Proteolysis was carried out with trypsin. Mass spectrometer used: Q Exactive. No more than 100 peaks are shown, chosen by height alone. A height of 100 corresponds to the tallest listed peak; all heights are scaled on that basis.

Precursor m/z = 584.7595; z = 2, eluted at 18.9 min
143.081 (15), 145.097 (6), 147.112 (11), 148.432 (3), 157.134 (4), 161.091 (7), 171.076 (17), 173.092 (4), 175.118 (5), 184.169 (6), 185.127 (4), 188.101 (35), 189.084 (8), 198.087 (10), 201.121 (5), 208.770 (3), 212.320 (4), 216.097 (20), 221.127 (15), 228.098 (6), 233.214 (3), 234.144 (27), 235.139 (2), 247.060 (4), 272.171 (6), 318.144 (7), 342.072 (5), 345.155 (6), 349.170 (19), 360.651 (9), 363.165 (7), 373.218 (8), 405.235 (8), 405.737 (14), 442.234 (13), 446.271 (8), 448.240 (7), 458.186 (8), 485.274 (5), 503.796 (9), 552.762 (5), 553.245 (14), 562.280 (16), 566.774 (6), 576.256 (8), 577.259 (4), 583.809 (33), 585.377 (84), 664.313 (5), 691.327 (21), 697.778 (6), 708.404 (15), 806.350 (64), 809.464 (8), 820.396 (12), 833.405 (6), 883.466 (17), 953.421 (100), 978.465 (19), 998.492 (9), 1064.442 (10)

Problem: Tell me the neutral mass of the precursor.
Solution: Applying (m/z − 1.00728) × 2 yields 1167.504 Da.

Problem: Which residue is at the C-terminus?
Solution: Lysine [K].

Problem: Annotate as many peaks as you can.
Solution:
147.11  y1
234.14  y2
349.17  y3
448.24  y4
562.28  y5
691.33  y6
806.35  y7
953.42  y8
216.10  b2
363.17  b3
198.09  b2-H2O
345.16  b3-H2O
188.10  a2
458.19  internal-DENV

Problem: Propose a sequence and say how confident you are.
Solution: NTFDENVDSK
Probability: 0.99

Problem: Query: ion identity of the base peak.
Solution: The peak at m/z 953.421 comes from y8, that is, the last 8 residues (FDENVDSK), charge 1+.

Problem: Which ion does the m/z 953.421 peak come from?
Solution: Ion: y8. m/z: 953.421. Corresponds to the last 8 residues (FDENVDSK), charge 1+.

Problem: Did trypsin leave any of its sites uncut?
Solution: Zero missed sites.